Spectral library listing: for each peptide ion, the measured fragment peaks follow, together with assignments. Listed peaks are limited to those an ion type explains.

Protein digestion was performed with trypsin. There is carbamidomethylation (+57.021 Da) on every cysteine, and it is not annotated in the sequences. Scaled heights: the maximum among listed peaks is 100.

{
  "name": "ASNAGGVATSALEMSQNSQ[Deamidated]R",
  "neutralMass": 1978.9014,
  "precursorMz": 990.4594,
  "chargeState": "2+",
  "peak_list": [[175.119, 6.1, "y1"], [186.087, 3.7, "NA internal"], [255.108, 4.6, "b3-H2O"], [273.119, 14.7, "b3"], [285.154, 3.8, "AGGV internal"], [300.129, 2.6, "NAGG internal"], [304.161, 3.1, "y2"], [316.161, 5.4, "a4"], [326.145, 2.9, "b4-H2O"], [344.155, 10.4, "b4"], [384.150, 2.6, "b5-NH3"], [391.191, 4.0, "y3"], [401.177, 3.0, "b5"], [440.187, 3.7, "b6-H2O"], [441.168, 8.6, "b6-NH3"], [458.195, 7.0, "b6"], [505.236, 8.5, "y4"], [529.272, 9.2, "a7"], [539.257, 10.0, "b7-H2O"], [540.241, 25.2, "b7-NH3"], [557.268, 13.8, "b7"], [610.290, 4.8, "b8-H2O"], [611.279, 10.3, "b8-NH3"], [628.302, 7.2, "b8"], [633.293, 6.7, "y5"], [711.339, 4.2, "b9-H2O"], [712.327, 4.4, "y13 2+"], [720.325, 25.0, "y6"], [729.350, 3.1, "b9"], [798.371, 2.7, "b10-H2O"], [851.368, 28.6, "y7"], [869.404, 3.6, "b11-H2O"], [980.408, 31.6, "y8"], [981.944, 4.2, "parent-NH3 2+"], [1093.492, 32.0, "y9"], [1164.530, 29.4, "y10"], [1251.561, 49.1, "y11"], [1334.594, 4.1, "y12-H2O"], [1352.609, 60.2, "y12"], [1405.637, 9.4, "y13-H2O"], [1423.645, 100.0, "y13"], [1522.716, 13.2, "y14"], [1579.739, 15.7, "y15"], [1636.758, 27.1, "y16"]]
}
Probability: 98%

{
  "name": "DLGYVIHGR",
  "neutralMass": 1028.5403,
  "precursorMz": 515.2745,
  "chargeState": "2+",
  "peak_list": [[72.081, 28.1, "imm V"], [86.097, 100.0, "imm L/I"], [88.040, 3.5, "a1"], [110.071, 10.3, "imm H"], [136.076, 32.2, "imm Y"], [143.118, 8.1, "LG-CO internal"], [171.112, 7.6, "LG internal"], [175.120, 16.1, "y1"], [185.165, 8.0, "VI-CO internal"], [193.097, 5.1, "GY-CO internal"], [201.123, 71.6, "a2"], [213.159, 3.6, "VI internal"], [221.092, 3.4, "GY internal"], [229.118, 24.3, "b2"], [232.140, 11.8, "y2"], [258.144, 17.5, "a3"], [286.139, 21.3, "b3"], [291.177, 5.5, "y5 2+"], [369.200, 14.8, "y3"], [401.223, 8.0, "y7 2+"], [421.209, 6.8, "a4"], [449.200, 5.5, "b4"], [482.283, 24.0, "y4"], [581.351, 22.3, "y5"], [744.409, 5.3, "y6"], [801.432, 40.0, "y7"]]
}
Probability: 99%

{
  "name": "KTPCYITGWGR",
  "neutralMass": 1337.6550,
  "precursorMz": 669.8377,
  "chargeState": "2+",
  "peak_list": [[133.043, 12.8, "imm C(cam)"], [136.075, 68.1, "imm Y"], [175.119, 34.0, "y1"], [212.139, 12.7, "b2-H2O"], [230.150, 21.6, "b2"], [421.152, 13.6, "PCY internal"], [475.239, 11.3, "y4"], [555.262, 91.4, "y9 2+"], [576.290, 26.2, "y5"], [605.786, 11.8, "y10 2+"], [660.824, 18.6, "parent-H2O 2+"], [689.370, 18.3, "y6"], [852.436, 33.2, "y7"], [1012.463, 19.1, "y8"], [1109.516, 100.0, "y9"], [1210.566, 12.2, "y10"]]
}
Probability: 99%

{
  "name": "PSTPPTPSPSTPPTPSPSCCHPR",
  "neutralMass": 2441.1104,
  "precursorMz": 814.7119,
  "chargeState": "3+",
  "peak_list": [[171.112, 3.4, "TP-CO internal"], [185.092, 11.3, "b2"], [199.108, 5.5, "TP internal"], [268.128, 18.8, "b3-H2O"], [272.171, 10.4, "y2"], [278.150, 6.7, "TPP-H2O internal"], [286.140, 7.7, "b3"], [296.160, 24.6, "TPP internal"], [457.191, 26.8, "y7 2+"], [462.232, 3.7, "b5-H2O"], [480.245, 9.7, "b5"], [500.709, 5.2, "y8 2+"], [549.233, 34.7, "y9 2+"], [563.281, 8.0, "b6-H2O"], [581.292, 17.5, "b6"], [590.751, 3.9, "y10-H2O 2+"], [648.282, 3.9, "y11 2+"], [687.803, 7.4, "y12-H2O 2+"], [688.303, 10.1, "y12-NH3 2+"], [696.810, 100.0, "y12 2+"], [747.363, 19.1, "b8-H2O"], [765.376, 27.0, "b8"], [839.376, 3.5, "y15 2+"], [839.875, 4.6, "y15 2+ isotope"], [913.375, 30.1, "y7"], [949.460, 5.0, "b10"], [1000.404, 9.7, "y8"], [1030.465, 5.9, "y19 2+"], [1032.498, 19.6, "b11-H2O"], [1050.507, 26.3, "b11"], [1078.995, 20.0, "y20 2+"], [1097.458, 61.2, "y9"], [1198.503, 8.8, "y10"], [1277.550, 3.6, "y11-H2O"], [1295.562, 22.2, "y11"], [1345.664, 7.9, "b14"], [1392.616, 15.1, "y12"]]
}
Probability: 99%